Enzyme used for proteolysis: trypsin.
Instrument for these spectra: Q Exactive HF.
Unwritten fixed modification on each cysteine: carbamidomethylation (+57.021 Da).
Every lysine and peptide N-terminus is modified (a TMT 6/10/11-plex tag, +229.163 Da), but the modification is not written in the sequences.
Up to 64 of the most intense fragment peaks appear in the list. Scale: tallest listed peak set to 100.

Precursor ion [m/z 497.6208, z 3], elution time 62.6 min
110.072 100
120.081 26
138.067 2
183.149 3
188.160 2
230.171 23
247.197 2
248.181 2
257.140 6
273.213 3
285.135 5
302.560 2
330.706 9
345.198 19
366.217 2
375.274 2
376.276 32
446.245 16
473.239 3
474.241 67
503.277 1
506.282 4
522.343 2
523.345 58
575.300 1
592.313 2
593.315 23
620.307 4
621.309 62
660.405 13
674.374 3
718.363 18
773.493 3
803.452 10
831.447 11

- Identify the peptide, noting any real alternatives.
  DEFPLHFK 0.99

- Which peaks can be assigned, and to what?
    110.072 immonium H
  120.081 immonium F
  230.171 intact tag
  257.140 internal HF-CO
  285.135 internal HF
  330.706 y3^2
  345.198 b1
  376.276 y1
  446.245 a2
  474.241 b2
  523.345 y2
  593.315 a3
  621.309 b3
  660.405 y3
  718.363 b4
  773.493 y4
  803.452 a5
  831.447 b5

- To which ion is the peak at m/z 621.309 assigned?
  m/z 621.309 = b3; the first 3 residues (DEF), charge 1+.